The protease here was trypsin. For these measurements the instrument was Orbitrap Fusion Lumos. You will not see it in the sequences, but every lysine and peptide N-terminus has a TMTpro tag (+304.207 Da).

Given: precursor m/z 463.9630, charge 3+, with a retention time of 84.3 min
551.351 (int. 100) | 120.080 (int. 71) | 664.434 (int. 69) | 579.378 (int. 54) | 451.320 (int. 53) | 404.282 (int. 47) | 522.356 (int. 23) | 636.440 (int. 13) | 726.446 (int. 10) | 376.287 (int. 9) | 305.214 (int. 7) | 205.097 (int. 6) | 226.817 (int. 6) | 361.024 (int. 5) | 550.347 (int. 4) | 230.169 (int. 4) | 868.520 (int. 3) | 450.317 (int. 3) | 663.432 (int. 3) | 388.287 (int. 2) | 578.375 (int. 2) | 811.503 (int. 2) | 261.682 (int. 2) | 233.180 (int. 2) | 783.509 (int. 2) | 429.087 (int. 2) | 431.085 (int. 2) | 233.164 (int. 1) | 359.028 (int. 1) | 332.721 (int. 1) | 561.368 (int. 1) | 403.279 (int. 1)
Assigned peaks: y1 +K at 451.320, y2 +A at 522.356, y2++ at 261.682, y3 +G at 579.378, y4 +F at 726.446, b1 +V at 404.282, b2 +F at 551.351, b3 +L at 664.434, b4 +F at 811.503, b5 +G at 868.520, y3-H2O at 561.368, a1 at 376.287, a3 at 636.440, a4 at 783.509, internal FG at 205.097, imm(F) at 120.080, whole tag at 305.214
What it could be: {"VFLFGAK": "99%"}
Modifications: only the fixed ones
Formula: C56[13C]14H110N10[15N]4O14
Precursor mass error: -0.4 ppm
Backbone bonds with an ion: 6 of 6
Residues the ladder does not order: none